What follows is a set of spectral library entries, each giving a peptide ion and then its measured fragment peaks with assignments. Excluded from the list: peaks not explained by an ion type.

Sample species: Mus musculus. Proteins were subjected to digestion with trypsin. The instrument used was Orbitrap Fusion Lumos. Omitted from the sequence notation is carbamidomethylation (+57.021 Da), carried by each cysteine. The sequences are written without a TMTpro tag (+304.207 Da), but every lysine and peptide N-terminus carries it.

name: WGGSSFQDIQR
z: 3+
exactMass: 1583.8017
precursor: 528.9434
peaks:
- peak_mz: 101.071
  ab: 10
  label: "imm(Q)"
- peak_mz: 120.081
  ab: 100
  label: "imm(F)"
- peak_mz: 158.093
  ab: 4
  label: "y1-NH3"
- peak_mz: 175.120
  ab: 27
  label: "y1"
- peak_mz: 244.094
  ab: 5
  label: "int QD"
- peak_mz: 276.136
  ab: 4
  label: "int FQ"
- peak_mz: 286.152
  ab: 11
  label: "y2-NH3"
- peak_mz: 303.178
  ab: 10
  label: "y2"
- peak_mz: 305.217
  ab: 17
  label: "tag ion"
- peak_mz: 321.173
  ab: 3
  label: "y5-H2O(2+)"
- peak_mz: 357.178
  ab: 3
  label: "int QDI"
- peak_mz: 391.163
  ab: 3
  label: "int FQD"
- peak_mz: 399.238
  ab: 2
  label: "y3-NH3"
- peak_mz: 416.263
  ab: 30
  label: "y3"
- peak_mz: 463.300
  ab: 7
  label: "a1"
- peak_mz: 491.297
  ab: 16
  label: "b1"
- peak_mz: 514.265
  ab: 3
  label: "y4-NH3"
- peak_mz: 531.290
  ab: 25
  label: "y4"
- peak_mz: 548.318
  ab: 13
  label: "b2"
- peak_mz: 577.343
  ab: 4
  label: "a3"
- peak_mz: 605.340
  ab: 24
  label: "b3"
- peak_mz: 641.341
  ab: 5
  label: "y5-H2O"
- peak_mz: 642.324
  ab: 20
  label: "y5-NH3"
- peak_mz: 659.350
  ab: 30
  label: "y5"
- peak_mz: 674.359
  ab: 12
  label: "b4-H2O"
- peak_mz: 692.372
  ab: 13
  label: "b4"
- peak_mz: 751.410
  ab: 7
  label: "a5"
- peak_mz: 761.395
  ab: 16
  label: "b5-H2O"
- peak_mz: 779.405
  ab: 11
  label: "b5"
- peak_mz: 806.418
  ab: 9
  label: "y6"
- peak_mz: 893.458
  ab: 4
  label: "y7"
Conf.: 99%